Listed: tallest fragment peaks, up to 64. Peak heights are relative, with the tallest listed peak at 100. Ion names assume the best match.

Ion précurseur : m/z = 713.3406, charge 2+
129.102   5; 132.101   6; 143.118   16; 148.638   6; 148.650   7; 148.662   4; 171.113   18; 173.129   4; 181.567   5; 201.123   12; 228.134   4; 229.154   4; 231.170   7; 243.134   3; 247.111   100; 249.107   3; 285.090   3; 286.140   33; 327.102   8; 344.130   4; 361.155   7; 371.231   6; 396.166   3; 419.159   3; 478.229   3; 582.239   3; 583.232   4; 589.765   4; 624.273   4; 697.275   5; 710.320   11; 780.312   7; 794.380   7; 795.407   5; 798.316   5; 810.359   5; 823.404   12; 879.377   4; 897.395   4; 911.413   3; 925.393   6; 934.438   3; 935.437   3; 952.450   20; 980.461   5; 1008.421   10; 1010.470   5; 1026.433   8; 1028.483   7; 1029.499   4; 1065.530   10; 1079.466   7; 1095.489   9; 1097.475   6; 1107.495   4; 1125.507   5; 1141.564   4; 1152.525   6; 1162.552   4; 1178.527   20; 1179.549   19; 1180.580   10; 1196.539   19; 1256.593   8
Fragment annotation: y2 247.111 | b8 952.450 | b7 823.404 | b6 710.320 | b9 1065.530 | y3 361.155 | a7 795.407 | y3-NH3 344.130 | b10-NH3 1162.552 | b4 478.229 | int DATM 419.159 | b8-H2O 13C 935.437 | b8-H2O 934.438
First choice: KYDATMIEINPM
How sure: 99%
Modified residues: none; Monoisotopic mass: 1424.6680 Da; Mass error: -0.9 ppm; Protein's organism: Homo sapiens; Neutral mass: 1424.667 Da; Termini: one end was not made by the enzyme

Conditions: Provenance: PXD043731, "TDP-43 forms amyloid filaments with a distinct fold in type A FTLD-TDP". Origin (species): Homo sapiens. Proteins were proteolysed with chymotrypsin. The spectra come from Orbitrap Eclipse, and fragmentation was by HCD.